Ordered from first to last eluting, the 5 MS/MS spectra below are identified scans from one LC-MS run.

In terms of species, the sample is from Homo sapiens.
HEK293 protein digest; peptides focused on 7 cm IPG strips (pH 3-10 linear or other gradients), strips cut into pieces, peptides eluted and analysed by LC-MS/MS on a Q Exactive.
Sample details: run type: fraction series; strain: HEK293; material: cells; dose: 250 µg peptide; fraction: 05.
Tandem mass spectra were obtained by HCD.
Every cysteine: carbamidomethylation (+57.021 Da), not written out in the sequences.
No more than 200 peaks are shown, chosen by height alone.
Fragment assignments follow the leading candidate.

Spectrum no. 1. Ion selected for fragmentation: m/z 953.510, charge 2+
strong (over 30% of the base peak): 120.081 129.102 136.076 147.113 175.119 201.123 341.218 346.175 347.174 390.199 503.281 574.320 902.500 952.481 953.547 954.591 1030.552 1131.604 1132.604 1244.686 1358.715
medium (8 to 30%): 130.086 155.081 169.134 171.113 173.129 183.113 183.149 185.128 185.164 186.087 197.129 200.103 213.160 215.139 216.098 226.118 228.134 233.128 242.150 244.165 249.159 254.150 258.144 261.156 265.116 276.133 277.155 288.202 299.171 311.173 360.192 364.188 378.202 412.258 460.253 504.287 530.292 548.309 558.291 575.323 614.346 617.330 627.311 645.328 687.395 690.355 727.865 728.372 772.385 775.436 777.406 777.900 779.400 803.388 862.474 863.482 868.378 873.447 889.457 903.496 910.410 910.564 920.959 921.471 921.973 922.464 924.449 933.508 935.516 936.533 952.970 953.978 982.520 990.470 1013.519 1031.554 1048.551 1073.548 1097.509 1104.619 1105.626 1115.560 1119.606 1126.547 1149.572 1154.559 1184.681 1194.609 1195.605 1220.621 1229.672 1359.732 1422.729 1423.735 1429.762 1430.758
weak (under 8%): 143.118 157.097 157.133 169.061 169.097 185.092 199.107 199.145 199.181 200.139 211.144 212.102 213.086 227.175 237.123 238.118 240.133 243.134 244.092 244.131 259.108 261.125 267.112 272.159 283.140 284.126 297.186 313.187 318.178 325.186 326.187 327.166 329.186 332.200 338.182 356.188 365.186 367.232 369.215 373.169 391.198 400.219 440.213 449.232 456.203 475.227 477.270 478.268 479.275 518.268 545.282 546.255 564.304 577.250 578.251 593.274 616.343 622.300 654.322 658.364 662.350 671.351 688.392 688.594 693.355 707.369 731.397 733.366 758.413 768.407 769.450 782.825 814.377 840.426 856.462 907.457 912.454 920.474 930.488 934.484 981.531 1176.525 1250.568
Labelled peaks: 129.102 is y1-H2O | 130.086 is y1-NH3 | 136.076 is Imm-Y | 147.113 is y1 | 157.133 is int(LA-CO) | 173.129 is a2 | 183.113 is b2-H2O | 185.128 is int(LA) | 186.087 is int(AN) | 197.129 is int(LT-H2O) | 200.139 is int(NL-CO) | 201.123 is b2 | 215.139 is int(LT) | 216.098 is int(QS) | 228.134 is int(NL) | 237.123 is int(TY-CO) | 242.150 is int(QI) | 244.092 is int(NE) | 249.159 is int(YL-CO) | 258.144 is y2-H2O | 265.116 is int(TY) | 277.155 is int(YL) | 299.171 is int(LAN) | 313.187 is int(QIA) | 346.175 is b3-H2O | 360.192 is int(TYL-H2O) | 364.188 is b3 | 373.169 is y3-NH3 | 378.202 is int(TYL) | 390.199 is y3 | 400.219 is int(ANLT) | 412.258 is int(LANL) | 477.270 is b4 | 503.281 is y4 | 504.287 is y4 iso1 | 530.292 is b5-H2O | 548.309 is b5 | 574.320 is y5 | 575.323 is y5 iso1 | 645.328 is b6-NH3 | 662.350 is b6 | 671.351 is y12-NH3²⁺ | 687.395 is y6 | 688.392 is y6 iso1 | 758.413 is b7-NH3 | 775.436 is b7 | 902.500 is y8 | 903.496 is y8 iso1 | 1013.519 is y9-NH3 | 1030.552 is y9 | 1031.554 is y9 iso1 | 1131.604 is y10 | 1132.604 is y10 iso1 | 1244.686 is y11 | 1358.715 is y12 | 1429.762 is y13 | 1430.758 is y13 iso1
Likeliest peptide: VTYLANLTQSQIALNEK (prob. 0.99)
Molecular formula: C84H140N22O28
Calculated mass: 1905.0207 Da
Matched intensity: 46%
Bond coverage: 13 of 16
Order not shown by the fragments: V1-T2, S10-Q11, N15-E16

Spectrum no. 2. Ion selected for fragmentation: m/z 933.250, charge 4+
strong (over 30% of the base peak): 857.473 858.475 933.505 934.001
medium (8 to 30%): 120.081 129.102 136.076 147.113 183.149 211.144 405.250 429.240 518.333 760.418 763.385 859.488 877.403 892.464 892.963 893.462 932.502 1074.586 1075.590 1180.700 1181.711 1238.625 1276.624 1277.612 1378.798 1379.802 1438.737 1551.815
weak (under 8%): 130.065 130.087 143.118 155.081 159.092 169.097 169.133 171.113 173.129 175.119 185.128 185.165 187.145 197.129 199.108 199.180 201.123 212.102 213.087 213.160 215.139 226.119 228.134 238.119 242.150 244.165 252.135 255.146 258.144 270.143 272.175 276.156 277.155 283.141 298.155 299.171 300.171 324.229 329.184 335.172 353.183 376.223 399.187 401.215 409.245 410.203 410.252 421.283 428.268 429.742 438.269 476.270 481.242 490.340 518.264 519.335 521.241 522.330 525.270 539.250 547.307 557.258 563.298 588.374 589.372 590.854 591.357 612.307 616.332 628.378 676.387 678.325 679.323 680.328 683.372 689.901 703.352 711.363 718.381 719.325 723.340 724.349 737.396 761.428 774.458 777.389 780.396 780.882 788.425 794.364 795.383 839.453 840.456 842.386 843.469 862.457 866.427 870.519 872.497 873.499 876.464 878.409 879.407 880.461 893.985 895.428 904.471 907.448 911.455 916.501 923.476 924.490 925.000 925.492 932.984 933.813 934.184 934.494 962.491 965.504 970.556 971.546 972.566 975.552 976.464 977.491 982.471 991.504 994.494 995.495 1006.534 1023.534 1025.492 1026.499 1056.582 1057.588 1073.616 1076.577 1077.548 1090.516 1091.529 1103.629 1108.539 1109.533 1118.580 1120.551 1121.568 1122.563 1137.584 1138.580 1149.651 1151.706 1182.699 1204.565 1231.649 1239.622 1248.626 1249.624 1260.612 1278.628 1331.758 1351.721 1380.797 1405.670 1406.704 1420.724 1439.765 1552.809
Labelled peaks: 120.081 is Imm-F | 129.102 is y1-H2O | 130.087 is y1-NH3 | 136.076 is Imm-Y | 147.113 is y1 | 159.092 is Imm-W | 258.144 is y2-H2O | 276.156 is y2 | 329.184 is int(LTN) | 353.183 is b3-H2O | 428.268 is int(KWI) | 476.270 is y4 | 521.241 is int(PYPY) | 547.307 is y5 | 711.363 is y13-NH3²⁺ | 760.418 is y20³⁺ | 763.385 is y7 | 876.464 is y8 | 924.490 is y16-H2O²⁺ | 1023.534 is y9 | 1120.551 is y10-NH3 | 1137.584 is y10 | 1138.580 is y10 iso1 | 1238.625 is y11 | 1239.622 is y11 iso1 | 1351.721 is y12 | 1420.724 is y13-H2O | 1438.737 is y13 | 1551.815 is y14 | 1552.809 is y14 iso1
Likeliest peptide: QELDQFLGPYPYATLKKWISLTNFISEATVEK (prob. 0.90)
Molecular formula: C175H265N39O51
Calculated mass: 3728.9342 Da
Matched intensity: 15%
Bond coverage: 13 of 31
Order not shown by the fragments: Q1-Y12, A13-W18, S26-E27, T29-V30

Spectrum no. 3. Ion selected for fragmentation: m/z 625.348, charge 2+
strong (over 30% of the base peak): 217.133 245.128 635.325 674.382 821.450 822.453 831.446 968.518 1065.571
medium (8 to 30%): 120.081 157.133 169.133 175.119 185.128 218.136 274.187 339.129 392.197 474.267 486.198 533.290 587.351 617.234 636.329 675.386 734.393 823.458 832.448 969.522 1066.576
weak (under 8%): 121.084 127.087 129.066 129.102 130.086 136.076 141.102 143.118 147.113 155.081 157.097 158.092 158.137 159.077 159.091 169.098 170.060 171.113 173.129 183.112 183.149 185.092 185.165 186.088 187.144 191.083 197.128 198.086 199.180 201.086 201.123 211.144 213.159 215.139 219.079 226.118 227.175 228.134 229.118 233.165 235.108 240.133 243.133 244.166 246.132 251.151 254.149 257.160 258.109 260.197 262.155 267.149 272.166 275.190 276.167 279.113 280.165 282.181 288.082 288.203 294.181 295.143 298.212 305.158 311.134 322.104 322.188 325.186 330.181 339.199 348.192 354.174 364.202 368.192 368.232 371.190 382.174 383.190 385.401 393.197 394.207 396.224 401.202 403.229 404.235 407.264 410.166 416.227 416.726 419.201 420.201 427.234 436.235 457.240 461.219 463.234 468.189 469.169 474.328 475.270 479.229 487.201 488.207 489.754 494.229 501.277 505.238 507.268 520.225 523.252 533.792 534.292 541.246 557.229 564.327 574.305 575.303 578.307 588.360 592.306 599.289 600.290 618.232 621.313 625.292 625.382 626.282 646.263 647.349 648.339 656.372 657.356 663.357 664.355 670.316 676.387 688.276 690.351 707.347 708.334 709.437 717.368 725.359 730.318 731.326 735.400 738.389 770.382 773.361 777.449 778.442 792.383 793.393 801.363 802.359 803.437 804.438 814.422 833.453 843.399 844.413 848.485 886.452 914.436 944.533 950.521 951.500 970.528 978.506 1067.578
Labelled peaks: 120.081 is Imm-F | 121.084 is Imm-F iso1 | 157.133 is a2 | 158.092 is y1-NH3 | 158.137 is a2 iso1 | 173.129 is int(SL-CO) | 175.119 is y1 | 183.112 is int(SL-H2O) | 183.149 is int(LP-CO) | 185.128 is b2 | 201.086 is int(AE) | 201.123 is int(SL) | 211.144 is int(LP) | 217.133 is int(PF-CO) | 218.136 is int(PF-CO) iso1 | 229.118 is int(EV) | 235.108 is int(FS) | 245.128 is int(PF) | 246.132 is int(PF) iso1 | 257.160 is y2-NH3 | 267.149 is int(FF-CO) | 274.187 is y2 | 275.190 is y2 iso1 | 282.181 is b3 | 294.181 is y5²⁺ | 295.143 is int(FF) | 330.181 is int(FSL-H2O) | 348.192 is int(FSL) | 382.174 is int(FFS) | 392.197 is int(PFF) | 393.197 is int(PFF) iso1 | 401.202 is int(SLAE) | 403.229 is y3 | 404.235 is y3 iso1 | 457.240 is y4-NH3 | 474.267 is y4 | 475.270 is y4 iso1 | 479.229 is int(PFFS) | 533.290 is y9²⁺ | 533.792 is y9²⁺ iso1 | 534.292 is y9²⁺ iso2 | 587.351 is y5 | 588.360 is y5 iso1 | 656.372 is y6-H2O | 657.356 is y6-NH3 | 674.382 is y6 | 675.386 is y6 iso1 | 676.387 is y6 iso2 | 803.437 is y7-H2O | 804.438 is y7-H2O iso1 | 821.450 is y7 | 822.453 is y7 iso1 | 823.458 is y7 iso2 | 951.500 is y8-NH3 | 968.518 is y8 | 969.522 is y8 iso1 | 970.528 is y8 iso2 | 1065.571 is y9 | 1066.576 is y9 iso1 | 1067.578 is y9 iso2
Likeliest peptide: ALPFFSLAEVR (prob. 0.99)
Molecular formula: C60H92N14O15
Calculated mass: 1248.6867 Da
Matched intensity: 63%
Bond coverage: 9 of 10
Order not shown by the fragments: A1-L2

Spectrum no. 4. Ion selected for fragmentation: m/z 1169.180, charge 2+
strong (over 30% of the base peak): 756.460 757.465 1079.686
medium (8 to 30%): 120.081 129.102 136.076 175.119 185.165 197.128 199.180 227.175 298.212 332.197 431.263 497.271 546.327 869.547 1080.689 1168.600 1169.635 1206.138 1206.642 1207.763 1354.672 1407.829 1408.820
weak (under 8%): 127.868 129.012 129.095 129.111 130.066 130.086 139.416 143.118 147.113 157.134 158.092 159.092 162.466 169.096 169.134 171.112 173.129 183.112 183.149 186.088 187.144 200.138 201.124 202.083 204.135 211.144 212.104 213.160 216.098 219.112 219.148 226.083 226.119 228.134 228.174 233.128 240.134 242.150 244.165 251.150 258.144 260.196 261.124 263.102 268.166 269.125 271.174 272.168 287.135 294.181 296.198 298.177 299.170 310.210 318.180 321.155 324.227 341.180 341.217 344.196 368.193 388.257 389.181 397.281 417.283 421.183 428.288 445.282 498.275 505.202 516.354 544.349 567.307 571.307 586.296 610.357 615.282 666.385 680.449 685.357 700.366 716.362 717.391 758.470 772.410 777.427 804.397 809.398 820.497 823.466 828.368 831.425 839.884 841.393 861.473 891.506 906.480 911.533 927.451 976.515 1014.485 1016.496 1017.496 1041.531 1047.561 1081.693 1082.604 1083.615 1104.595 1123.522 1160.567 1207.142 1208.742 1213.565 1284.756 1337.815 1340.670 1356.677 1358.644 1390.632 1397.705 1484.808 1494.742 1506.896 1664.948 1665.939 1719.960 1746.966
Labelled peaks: 120.081 is Imm-F | 129.102 is y1-H2O | 130.086 is y1-NH3 | 143.118 is int(VA-CO) | 147.113 is y1 | 158.092 is int(QG-CO) | 169.096 is int(AP) | 171.112 is int(VA) | 173.129 is int(TV-CO) | 183.112 is int(TV-H2O) | 183.149 is int(PI-CO) | 186.088 is int(QG) | 199.180 is a2 | 200.138 is int(VQ-CO) | 201.124 is int(TV) | 211.144 is int(PI) | 219.112 is int(AF) | 226.119 is int(GAP) | 227.175 is b2 | 228.134 is int(VQ) | 240.134 is int(GTV-H2O) | 242.150 is int(QL) | 258.144 is int(GTV) | 260.196 is y2 | 269.125 is int(QGT-H2O) | 287.135 is int(QGT) | 298.177 is int(PIS) | 298.212 is b3 | 318.180 is int(AFV) | 324.227 is int(PII) | 332.197 is int(LAF) | 388.257 is y3 | 417.283 is a4 | 431.263 is int(LAFV) | 445.282 is b4 | 497.271 is int(PISAQ) | 498.275 is int(PISAQ) iso1 | 516.354 is a5 | 544.349 is b5 | 546.327 is y5 | 610.357 is int(PISAQL) | 756.460 is y7 | 757.465 is y7 iso1 | 758.470 is y7 iso2 | 869.547 is y8 | 911.533 is b9-H2O | 1079.686 is y10 | 1080.689 is y10 iso1 | 1081.693 is y10 iso2 | 1207.763 is y12 | 1407.829 is y14 | 1506.896 is y15 | 1664.948 is y17 | 1665.939 is y17 iso1
Likeliest peptide: ILAFVQGTVAEGAPIIPISAQLK with an M+1 precursor (prob. 0.90)
Molecular formula: C109H182N26O30
Calculated mass: 2335.3515 Da
Matched intensity: 57%
Bond coverage: 15 of 22
Order not shown by the fragments: G7-T8, A10-E11, G12-A13, P14-I15, P17-I18, S19-A20

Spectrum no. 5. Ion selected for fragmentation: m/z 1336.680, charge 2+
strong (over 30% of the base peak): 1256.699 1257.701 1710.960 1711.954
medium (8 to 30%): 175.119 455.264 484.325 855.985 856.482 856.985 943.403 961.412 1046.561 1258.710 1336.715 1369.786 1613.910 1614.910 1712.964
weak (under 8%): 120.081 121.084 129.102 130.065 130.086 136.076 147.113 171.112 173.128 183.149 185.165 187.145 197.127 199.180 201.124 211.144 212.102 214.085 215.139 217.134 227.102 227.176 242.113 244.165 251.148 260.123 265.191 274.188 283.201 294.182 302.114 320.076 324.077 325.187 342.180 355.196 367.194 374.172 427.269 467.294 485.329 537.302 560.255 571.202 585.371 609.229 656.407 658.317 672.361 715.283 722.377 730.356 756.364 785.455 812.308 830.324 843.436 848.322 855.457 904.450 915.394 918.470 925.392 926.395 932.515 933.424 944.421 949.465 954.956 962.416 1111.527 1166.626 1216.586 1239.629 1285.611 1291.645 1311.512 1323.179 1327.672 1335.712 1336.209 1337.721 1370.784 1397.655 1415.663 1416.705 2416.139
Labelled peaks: 120.081 is Imm-F | 121.084 is Imm-F iso1 | 173.128 is int(SL-CO) | 175.119 is y1 | 183.149 is int(LP-CO) | 201.124 is int(SL) | 211.144 is int(LP) | 274.188 is y2 | 325.187 is int(PLN) | 342.180 is int(PPF) | 455.264 is int(PPFI) | 467.294 is y4-NH3 | 484.325 is y4 | 485.329 is y4 iso1 | 585.371 is y5 | 656.407 is y6 | 785.455 is y7 | 855.985 is y15²⁺ | 856.482 is y15²⁺ iso1 | 856.985 is y15²⁺ iso2 | 932.515 is y8 | 1046.561 is y9 | 1256.699 is y11 | 1257.701 is y11 iso1 | 1258.710 is y11 iso2 | 1327.672 is precursor-H2O²⁺ | 1369.786 is y12 | 1370.784 is y12 iso1 | 1613.910 is y14 | 1614.910 is y14 iso1 | 1710.960 is y15 | 1711.954 is y15 iso1 | 1712.964 is y15 iso2
Likeliest peptide: [Carbamyl]-TLCSLPSCPPFIPLNFEATPIVR (prob. 0.99)
Molecular formula: C121H190N30O34S2
Calculated mass: 2671.3502 Da
Matched intensity: 69%
Bond coverage: 12 of 22
Order not shown by the fragments: T1-C8, P10-F11, P13-L14, P20-I21